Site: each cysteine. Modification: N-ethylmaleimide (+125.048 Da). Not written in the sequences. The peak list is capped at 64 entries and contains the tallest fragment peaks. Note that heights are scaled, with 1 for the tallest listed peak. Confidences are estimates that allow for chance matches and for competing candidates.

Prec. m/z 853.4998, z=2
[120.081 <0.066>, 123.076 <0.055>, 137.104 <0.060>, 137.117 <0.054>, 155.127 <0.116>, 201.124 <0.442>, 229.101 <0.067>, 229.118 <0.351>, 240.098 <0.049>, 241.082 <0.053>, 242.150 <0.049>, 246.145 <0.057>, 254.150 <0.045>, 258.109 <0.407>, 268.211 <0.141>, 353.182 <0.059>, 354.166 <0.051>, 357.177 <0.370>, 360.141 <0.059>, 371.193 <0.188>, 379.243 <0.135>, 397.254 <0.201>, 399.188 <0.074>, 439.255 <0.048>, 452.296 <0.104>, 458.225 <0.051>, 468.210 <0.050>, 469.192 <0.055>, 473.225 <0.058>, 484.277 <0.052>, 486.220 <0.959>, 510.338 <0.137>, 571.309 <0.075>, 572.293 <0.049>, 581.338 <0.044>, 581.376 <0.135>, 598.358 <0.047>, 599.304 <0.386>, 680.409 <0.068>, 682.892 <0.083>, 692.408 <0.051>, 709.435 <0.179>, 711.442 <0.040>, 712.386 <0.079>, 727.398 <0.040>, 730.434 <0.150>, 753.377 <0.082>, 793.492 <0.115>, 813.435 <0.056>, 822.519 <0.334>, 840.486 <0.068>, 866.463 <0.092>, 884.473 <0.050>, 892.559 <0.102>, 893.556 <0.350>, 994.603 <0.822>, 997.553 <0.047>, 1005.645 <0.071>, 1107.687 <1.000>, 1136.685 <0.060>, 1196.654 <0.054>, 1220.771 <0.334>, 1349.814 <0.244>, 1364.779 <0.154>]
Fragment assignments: 155.13 (y1), 268.21 (y2), 397.25 (y3), 510.34 (y4), 581.38 (y5), 709.44 (y6), 822.52 (y7), 893.56 (y8), 994.60 (y9), 1107.69 (y10), 1220.77 (y11), 1349.81 (y12), 229.12 (b2), 357.18 (b3), 486.22 (b4), 599.30 (b5), 712.39 (b6), 813.44 (b7), 884.47 (b8), 997.55 (b9), 1196.65 (b11), 137.12 (y1-H2O), 379.24 (y3-H2O), 692.41 (y6-NH3), 730.43 (y13-H2O++), 468.21 (b4-H2O), 469.19 (b4-NH3), 866.46 (b8-H2O), 201.12 (a2), 458.23 (a4), 571.31 (a5), 240.10 (internal-QE-H2O), 242.15 (internal-IQ), 258.11 (internal-QE), 353.18 (internal-IQE-H2O), 371.19 (internal-IQE), 484.28 (internal-IQEI)
Peptide candidates:
* DIQEIITALQAIELK[Label:13C(6)15N(2)] [secure, 99%]
Formula: C70[13C]6H132N16[15N]2O25
Calculated monoisotopic mass: 1704.9753 Da
Error: +5.7 ppm
Explained intensity: 82%
Bond coverage: 13 of 14
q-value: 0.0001
Taxon: Drosophila melanogaster

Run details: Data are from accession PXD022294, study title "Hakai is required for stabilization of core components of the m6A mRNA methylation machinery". The analysed material came from Drosophila melanogaster. Conditions of this sample: strain: S2R+; material: cells; silac mix: Hakai knockdown (heavy) vs lacZ control knockdown (light), forward. Digestion enzyme: trypsin. Acquisition details: instrument Q Exactive Plus, fragmentation HCD.